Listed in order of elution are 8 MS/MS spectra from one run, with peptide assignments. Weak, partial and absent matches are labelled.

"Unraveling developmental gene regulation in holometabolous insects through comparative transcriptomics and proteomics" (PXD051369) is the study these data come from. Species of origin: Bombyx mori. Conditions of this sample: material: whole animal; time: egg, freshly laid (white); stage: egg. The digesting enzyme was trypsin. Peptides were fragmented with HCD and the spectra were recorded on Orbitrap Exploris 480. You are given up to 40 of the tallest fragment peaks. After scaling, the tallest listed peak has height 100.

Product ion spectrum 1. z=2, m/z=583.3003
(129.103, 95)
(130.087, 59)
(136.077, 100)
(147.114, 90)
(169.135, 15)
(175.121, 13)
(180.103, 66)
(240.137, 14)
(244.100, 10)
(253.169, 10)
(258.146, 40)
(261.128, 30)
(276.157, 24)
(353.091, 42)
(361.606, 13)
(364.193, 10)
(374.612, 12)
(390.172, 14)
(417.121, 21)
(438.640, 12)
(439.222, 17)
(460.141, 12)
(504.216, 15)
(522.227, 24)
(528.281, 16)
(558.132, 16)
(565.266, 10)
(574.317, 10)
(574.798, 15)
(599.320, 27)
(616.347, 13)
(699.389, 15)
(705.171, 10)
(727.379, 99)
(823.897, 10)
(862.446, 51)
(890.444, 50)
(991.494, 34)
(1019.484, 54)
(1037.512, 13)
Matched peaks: 147.114 is y_1 +K; 276.157 is y_2 +E; 439.222 is y_3 +Y; 528.281 is b_4; 599.320 is b_5 +A; 727.379 is b_6 +Q; 364.193 is b_6²⁺; 890.444 is b_7 +Y; 1019.484 is b_8 +E; 129.103 is y_1-H2O; 130.087 is y_1-NH3; 258.146 is y_2-H2O; 253.169 is b_2-NH3; 862.446 is a_7; 991.494 is a_8; 136.077 is Y immonium
Rank 1: LREEAQYEK
Certainty: 99%
Modified residues: none
Cleavages seen: 5 of 8
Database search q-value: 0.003
Precursor neutral mass: 1164.586 Da

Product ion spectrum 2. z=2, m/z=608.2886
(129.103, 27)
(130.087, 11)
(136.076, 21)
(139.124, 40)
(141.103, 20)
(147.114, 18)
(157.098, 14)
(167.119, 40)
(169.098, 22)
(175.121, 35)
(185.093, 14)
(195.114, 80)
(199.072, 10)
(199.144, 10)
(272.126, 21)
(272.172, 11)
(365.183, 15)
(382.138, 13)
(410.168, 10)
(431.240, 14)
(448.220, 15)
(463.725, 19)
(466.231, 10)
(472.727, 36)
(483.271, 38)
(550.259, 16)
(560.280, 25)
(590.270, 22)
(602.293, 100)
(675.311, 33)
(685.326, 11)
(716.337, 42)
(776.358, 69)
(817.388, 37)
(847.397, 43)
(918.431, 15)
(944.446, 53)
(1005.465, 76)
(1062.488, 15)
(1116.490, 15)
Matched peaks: 175.121 is y_1 +R; 431.240 is y_4 +AAN; 560.280 is y_5 +E; 675.311 is y_6 +D; 776.358 is y_7 +T; 847.397 is y_8 +A; 944.446 is y_9 +P; 472.727 is y_9²⁺; 1116.490 is y_11 +GD; 157.098 is b_2 +VG; 272.126 is b_3 +D; 463.725 is y_9-H2O²⁺; 129.103 is a_2
Rank 1: VGDPATDEAANR
Certainty: 99%
Modified residues: none
Cleavages seen: 9 of 11
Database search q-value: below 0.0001
Precursor neutral mass: 1214.563 Da

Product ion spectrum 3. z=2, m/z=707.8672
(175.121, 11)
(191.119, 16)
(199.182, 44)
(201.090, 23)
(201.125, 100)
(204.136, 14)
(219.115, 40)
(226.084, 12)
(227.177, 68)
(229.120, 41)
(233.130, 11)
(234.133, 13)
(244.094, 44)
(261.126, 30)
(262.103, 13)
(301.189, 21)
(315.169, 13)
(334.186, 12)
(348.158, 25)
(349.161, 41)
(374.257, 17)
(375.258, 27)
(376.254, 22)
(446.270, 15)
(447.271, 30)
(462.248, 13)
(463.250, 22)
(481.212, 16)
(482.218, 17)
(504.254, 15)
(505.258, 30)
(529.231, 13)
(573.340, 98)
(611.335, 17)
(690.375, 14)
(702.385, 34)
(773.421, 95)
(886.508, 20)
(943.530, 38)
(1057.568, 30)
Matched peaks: 175.121 is y_1 +R; 573.340 is y_5; 702.385 is y_6 +E; 773.421 is y_7 +A; 886.508 is y_8 +L; 943.530 is y_9 +G; 1057.568 is y_10 +N; 229.120 is b_2 +DL; 529.231 is b_5 +ENG; 201.125 is a_2; 201.090 is int. AE; 226.084 is int. EN-H2O; 244.094 is int. EN
Rank 1: DLENGLAEPSITR
Certainty: 99%
Modified residues: none
Cleavages seen: 8 of 12
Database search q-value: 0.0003
Precursor neutral mass: 1413.720 Da

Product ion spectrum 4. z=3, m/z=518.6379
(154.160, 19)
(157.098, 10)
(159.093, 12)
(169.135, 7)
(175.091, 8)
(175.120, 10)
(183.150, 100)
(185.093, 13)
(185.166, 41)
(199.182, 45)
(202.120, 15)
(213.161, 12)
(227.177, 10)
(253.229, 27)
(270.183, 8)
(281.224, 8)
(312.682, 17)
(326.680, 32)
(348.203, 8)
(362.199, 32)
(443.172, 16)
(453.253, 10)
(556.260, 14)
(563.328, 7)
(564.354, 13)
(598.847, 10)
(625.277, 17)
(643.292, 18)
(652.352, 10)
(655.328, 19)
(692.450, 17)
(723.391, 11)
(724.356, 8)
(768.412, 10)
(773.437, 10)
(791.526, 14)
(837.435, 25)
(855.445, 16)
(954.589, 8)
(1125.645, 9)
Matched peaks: 175.120 is y_1 +R; 564.354 is y_4 +IIY; 692.450 is y_5 +K; 791.526 is y_6 +V; 954.589 is y_7 +Y; 1125.645 is y_9 +GN; 563.328 is y_9²⁺; 598.847 is y_10²⁺ +A; 227.177 is b_2 +LI; 199.182 is a_2
Rank 1: LIMAGNYVKIIYR
Certainty: 50%
Runners-up: LIMAGNYVKLIYR, 50%
Precursor neutral mass: 1552.892 Da

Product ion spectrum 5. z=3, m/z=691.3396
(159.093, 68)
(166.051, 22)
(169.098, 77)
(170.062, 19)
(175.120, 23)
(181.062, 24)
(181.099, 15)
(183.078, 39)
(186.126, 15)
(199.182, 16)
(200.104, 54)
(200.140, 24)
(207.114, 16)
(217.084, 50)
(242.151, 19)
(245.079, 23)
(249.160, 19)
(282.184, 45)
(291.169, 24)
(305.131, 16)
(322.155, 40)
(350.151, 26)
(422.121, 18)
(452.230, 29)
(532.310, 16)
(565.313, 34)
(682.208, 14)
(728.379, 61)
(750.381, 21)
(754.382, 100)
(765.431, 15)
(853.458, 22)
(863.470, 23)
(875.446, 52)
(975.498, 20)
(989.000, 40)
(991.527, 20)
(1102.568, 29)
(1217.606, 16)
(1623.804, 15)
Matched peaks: 754.382 is y_6; 853.458 is y_7 +V; 245.079 is b_2 +DE; 217.084 is a_2
Rank 1: DEPALIDAADAHVPYFAEK
Certainty: 60%
Precursor neutral mass: 2070.997 Da

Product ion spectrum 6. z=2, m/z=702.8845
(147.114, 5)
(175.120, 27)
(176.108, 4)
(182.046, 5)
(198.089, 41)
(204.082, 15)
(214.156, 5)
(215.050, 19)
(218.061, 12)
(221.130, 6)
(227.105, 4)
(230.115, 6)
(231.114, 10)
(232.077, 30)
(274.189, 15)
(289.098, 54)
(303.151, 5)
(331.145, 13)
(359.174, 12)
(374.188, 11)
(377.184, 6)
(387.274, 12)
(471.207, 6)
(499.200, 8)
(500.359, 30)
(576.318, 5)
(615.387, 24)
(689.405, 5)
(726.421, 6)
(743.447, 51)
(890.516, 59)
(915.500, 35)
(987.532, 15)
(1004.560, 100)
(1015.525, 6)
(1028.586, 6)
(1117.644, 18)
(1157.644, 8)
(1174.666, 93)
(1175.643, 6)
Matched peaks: 147.114 is y_1 +K; 576.318 is y_5; 689.405 is y_6 +L; 915.500 is y_8 +PE; 1028.586 is y_9 +L; 377.184 is b_3 +FTQ; 231.114 is b_2-H2O; 359.174 is b_3-H2O; 221.130 is a_2
Rank 1: FTQLPELGSWVK
Certainty: 90%
Modified residues: none
Cleavages seen: 5 of 11
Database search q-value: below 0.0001
Precursor neutral mass: 1403.754 Da
Looks chimeric with: AC(cam)GLNFQDLIVR [z=2] - 175.120 is y_1; 232.077 is b_2; 274.189 is y_2; 289.098 is b_3; 387.274 is y_3; 500.359 is y_4; 615.387 is y_5; 743.447 is y_6; 890.516 is y_7; 1004.560 is y_8; 1117.644 is y_9; 1174.666 is y_10

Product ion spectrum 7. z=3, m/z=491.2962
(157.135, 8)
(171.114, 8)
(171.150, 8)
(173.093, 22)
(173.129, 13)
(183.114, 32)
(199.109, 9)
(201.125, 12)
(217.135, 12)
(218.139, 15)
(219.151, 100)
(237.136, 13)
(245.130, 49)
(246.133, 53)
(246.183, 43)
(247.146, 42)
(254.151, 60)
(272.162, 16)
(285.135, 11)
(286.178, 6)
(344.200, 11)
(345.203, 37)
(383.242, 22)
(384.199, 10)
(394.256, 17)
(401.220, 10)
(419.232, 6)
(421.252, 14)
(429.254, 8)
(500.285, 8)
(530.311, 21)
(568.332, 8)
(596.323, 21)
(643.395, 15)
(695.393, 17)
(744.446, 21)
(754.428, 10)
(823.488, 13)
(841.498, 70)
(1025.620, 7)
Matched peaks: 246.183 is y_2 +VK; 383.242 is y_3 +H; 530.311 is y_4 +F; 643.395 is y_5 +I; 744.446 is y_6 +T; 841.498 is y_7 +P; 421.252 is y_7²⁺; 1025.620 is y_9 +AL; 247.146 is b_2 +FV; 823.488 is y_7-H2O; 429.254 is b_4-H2O; 500.285 is b_5-H2O; 219.151 is a_2; 171.114 is int. PT-CO; 173.093 is int. TA; 173.129 is int. VT-CO; 183.114 is int. VT-H2O; 199.109 is int. PT; 201.125 is int. VT; 237.136 is int. HV; 254.151 is int. VTA-H2O; 272.162 is int. VTA; 285.135 is int. FH; 286.178 is int. TAL; 596.323 is int. PTIFH; 695.393 is int. PTIFHV
Rank 1: FVVTALPTIFHVK
Certainty: 99%
Modified residues: none
Cleavages seen: 8 of 12
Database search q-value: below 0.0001
Precursor neutral mass: 1470.867 Da

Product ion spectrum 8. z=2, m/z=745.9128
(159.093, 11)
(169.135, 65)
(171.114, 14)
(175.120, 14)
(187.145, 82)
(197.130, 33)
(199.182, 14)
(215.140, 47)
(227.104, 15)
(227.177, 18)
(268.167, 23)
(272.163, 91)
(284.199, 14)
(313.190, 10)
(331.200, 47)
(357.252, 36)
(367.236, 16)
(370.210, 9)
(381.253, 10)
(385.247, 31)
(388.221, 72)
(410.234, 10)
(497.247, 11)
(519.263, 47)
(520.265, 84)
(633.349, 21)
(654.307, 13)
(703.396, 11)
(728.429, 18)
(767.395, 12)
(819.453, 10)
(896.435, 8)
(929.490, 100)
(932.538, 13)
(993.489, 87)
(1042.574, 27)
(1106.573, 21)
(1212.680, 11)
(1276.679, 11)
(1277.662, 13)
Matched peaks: 175.120 is y_1 +R; 654.307 is y_5; 767.395 is y_6 +I; 896.435 is y_7 +E; 993.489 is y_8 +P; 497.247 is y_8²⁺; 1106.573 is y_9 +L; 1276.679 is y_11 +GI; 215.140 is b_2 +TL; 272.163 is b_3 +G; 385.247 is b_4 +I; 703.396 is y_6-CH4SO; 929.490 is y_8-CH4SO; 1042.574 is y_9-CH4SO; 1212.680 is y_11-CH4SO; 197.130 is b_2-H2O; 367.236 is b_4-H2O; 187.145 is a_2; 357.252 is a_4; 284.199 is int. LGI; 381.253 is int. GILP
Rank 1: TLGILPEIGFQM(ox)R
Certainty: 99%
Modified residues: oxidation on M12
Cleavages seen: 8 of 12
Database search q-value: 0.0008
Precursor neutral mass: 1489.811 Da